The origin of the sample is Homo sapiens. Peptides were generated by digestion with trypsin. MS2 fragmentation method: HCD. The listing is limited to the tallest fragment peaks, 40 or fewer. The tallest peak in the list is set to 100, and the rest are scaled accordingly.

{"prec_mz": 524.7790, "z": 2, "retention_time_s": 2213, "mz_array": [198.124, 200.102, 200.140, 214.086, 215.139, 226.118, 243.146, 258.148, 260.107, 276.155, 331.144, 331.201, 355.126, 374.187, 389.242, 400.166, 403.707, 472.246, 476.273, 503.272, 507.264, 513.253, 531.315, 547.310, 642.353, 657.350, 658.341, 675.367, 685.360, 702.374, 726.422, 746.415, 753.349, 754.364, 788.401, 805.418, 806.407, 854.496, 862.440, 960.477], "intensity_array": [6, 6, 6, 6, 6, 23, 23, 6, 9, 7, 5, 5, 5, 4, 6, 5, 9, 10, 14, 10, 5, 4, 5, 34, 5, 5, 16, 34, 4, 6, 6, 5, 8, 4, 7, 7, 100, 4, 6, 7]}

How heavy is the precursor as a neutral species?
1047.543 Da, i.e. (m/z − 1.00728) × 2.

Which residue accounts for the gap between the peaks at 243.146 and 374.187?
The residue mass of methionine (M) is 131.040, which matches the gap of 131.041.

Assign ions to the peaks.
276.155,y2 +EK
389.242,y3 +I
476.273,y4 +S
547.310,y5 +A
675.367,y6 +Q
806.407,y7 +M
403.707,y7^2
243.146,b2 +(carb)-AK
374.187,b3 +M
258.148,y2-H2O
657.350,y6-H2O
658.341,y6-NH3
788.401,y7-H2O
226.118,b2-NH3
200.102,internal QA
260.107,internal MQ
331.144,internal MQA

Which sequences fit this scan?
(carb)-AKMQASIEK (secure)

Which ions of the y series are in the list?
y2, y3, y4, y5, y6 and y7.

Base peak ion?
It is y7 at m/z 806.407: the last 7 residues (MQASIEK), charge 1+.

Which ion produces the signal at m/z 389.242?
The ion observed at m/z 389.242 is y3. It represents the last 3 residues (IEK), charge 1+.